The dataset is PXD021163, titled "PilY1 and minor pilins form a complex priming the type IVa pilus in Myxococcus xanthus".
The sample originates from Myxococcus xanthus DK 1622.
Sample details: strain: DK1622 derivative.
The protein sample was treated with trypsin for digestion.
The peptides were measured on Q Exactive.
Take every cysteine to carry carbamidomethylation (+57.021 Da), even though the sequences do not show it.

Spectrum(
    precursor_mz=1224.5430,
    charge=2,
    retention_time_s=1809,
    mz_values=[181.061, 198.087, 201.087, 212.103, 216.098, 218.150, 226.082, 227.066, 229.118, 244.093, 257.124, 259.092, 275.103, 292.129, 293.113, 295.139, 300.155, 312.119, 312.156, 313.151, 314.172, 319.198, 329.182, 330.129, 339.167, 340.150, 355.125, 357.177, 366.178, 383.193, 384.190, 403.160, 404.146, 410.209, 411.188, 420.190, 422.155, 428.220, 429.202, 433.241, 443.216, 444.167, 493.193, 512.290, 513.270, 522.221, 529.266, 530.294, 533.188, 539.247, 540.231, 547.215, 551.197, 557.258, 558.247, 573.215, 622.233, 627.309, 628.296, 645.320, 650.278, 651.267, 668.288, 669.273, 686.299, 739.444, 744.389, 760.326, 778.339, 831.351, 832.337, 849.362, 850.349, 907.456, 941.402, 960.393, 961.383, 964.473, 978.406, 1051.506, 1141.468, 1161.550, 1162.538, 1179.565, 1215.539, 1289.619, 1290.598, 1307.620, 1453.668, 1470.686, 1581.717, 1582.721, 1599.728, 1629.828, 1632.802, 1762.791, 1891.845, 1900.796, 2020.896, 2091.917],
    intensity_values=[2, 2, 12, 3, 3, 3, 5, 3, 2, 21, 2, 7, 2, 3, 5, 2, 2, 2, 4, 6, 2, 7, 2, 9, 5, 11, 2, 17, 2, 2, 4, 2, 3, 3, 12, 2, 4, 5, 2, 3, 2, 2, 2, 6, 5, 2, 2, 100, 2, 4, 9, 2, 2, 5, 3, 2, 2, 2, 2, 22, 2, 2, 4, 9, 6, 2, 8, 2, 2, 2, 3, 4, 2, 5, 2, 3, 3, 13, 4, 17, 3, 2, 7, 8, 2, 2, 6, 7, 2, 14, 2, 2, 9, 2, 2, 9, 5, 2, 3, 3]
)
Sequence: QDIAEEYEYQQSGYVDPNTAK
Probability correct: 99%
Mods: none | Elemental formula: C106H154N26O41 | Matched intensity: 89% | Protein: Penicillin-binding protein activator LpoB (MXAN_5684, Q1D0K1) | Position in protein: 118-138 | Residues whose order the peaks leave open: Q1-D2, A20-K21
Interpreted peaks: {"int(AE)": 201.087, "int(PN)": 212.103, "a2": 216.098, "y2": 218.150, "b2-H2O": 226.082, "b2-NH3": 227.066, "int(DI)": 229.118, "b2": 244.093, "int(QQ)": 257.124, "int(EE)": 259.092, "int(EY-H2O)": 275.103, "int(YQ)": 292.129, "int(EY)": 293.113, "int(PNT-H2O)": 295.139, "int(DIA)": 300.155, "int(AEE-H2O)": 312.119, "int(VDP)": 312.156, "int(PNT)": 313.151, "int(IAE)": 314.172, "y3": 319.198, "a3": 329.182, "int(AEE)": 330.129, "b3-H2O": 339.167, "b3-NH3": 340.150, "b3": 357.177, "int(PNTA)": 384.190, "int(EEY-H2O)": 404.146, "b4-NH3": 411.188, "int(YQQ)": 420.190, "int(EEY)": 422.155, "int(DIAE)": 429.202, "y4": 433.241, "int(IAEE)": 443.216, "int(AEEY)": 493.193, "y5-NH3": 513.270, "y5": 530.294, "b5-H2O": 539.247, "b5-NH3": 540.231, "int(EEYE)": 551.197, "b5": 557.258, "y6-H2O": 627.309, "y6-NH3": 628.296, "y6": 645.320, "b6-H2O": 668.288, "b6-NH3": 669.273, "b6": 686.299, "y7": 744.389, "b7-H2O": 831.351, "b7-NH3": 832.337, "b7": 849.362, "y8": 907.456, "b8-H2O": 960.393, "b8-NH3": 961.383, "y9": 964.473, "b8": 978.406, "y10": 1051.506, "b9": 1141.468, "y11-H2O": 1161.550, "y11-NH3": 1162.538, "y11": 1179.565, "p-H2O²⁺": 1215.539, "y12-H2O": 1289.619, "y12-NH3": 1290.598, "y12": 1307.620, "y13-NH3": 1453.668, "y13": 1470.686, "y14-H2O": 1581.717, "y14-H2O+i": 1582.721, "y14": 1599.728, "y15": 1762.791, "y16": 1891.845, "b16-H2O": 1900.796, "y17": 2020.896, "y18": 2091.917}